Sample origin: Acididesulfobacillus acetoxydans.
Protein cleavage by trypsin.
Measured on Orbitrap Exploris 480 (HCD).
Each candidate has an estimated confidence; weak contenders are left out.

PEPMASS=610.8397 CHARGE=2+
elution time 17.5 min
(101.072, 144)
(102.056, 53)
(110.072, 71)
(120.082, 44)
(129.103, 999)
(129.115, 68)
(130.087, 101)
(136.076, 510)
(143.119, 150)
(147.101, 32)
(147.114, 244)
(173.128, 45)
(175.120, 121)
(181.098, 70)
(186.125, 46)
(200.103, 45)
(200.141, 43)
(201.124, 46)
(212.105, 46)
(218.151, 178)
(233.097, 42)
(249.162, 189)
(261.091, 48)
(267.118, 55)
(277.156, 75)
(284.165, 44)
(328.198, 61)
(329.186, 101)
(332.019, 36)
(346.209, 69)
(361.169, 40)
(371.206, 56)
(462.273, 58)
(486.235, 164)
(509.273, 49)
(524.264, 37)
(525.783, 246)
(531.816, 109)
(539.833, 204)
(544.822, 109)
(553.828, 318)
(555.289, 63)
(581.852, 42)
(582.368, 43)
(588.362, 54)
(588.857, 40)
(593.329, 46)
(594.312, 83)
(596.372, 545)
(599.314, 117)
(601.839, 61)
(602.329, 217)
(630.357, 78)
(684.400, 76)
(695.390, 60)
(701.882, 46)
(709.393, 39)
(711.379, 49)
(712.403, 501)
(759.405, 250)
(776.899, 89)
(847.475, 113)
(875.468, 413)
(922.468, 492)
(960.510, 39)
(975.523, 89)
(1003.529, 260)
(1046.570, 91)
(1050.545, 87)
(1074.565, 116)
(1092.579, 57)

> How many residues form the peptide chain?
The peptide is 10 residues long.

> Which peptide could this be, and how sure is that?
1. RVDDLLYQAK (confidence 99%)

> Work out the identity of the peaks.
y1 147.114; y2 218.151; y3 346.209; y4 509.273; b3 371.206; b4 486.235; b5 599.314; b6 712.403; b7 875.468; b8 1003.529; b9 1074.565; y1-H2O 129.103; y1-NH3 130.087; y2-H2O 200.141; y2-NH3 201.124; y3-H2O 328.198; y3-NH3 329.186; a1 129.115; a7 847.475; a9 1046.570; prec-H2O 2+ 601.839; prec-NH3 2+ 602.329; imm. Q 101.072; imm. Y 136.076

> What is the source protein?
Stage 0 sporulation protein A homolog (DEACI_2888, A0A8S0VXV7), residues 525 to 534.

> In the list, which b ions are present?
b3, b4, b5, b6, b7, b8 and b9.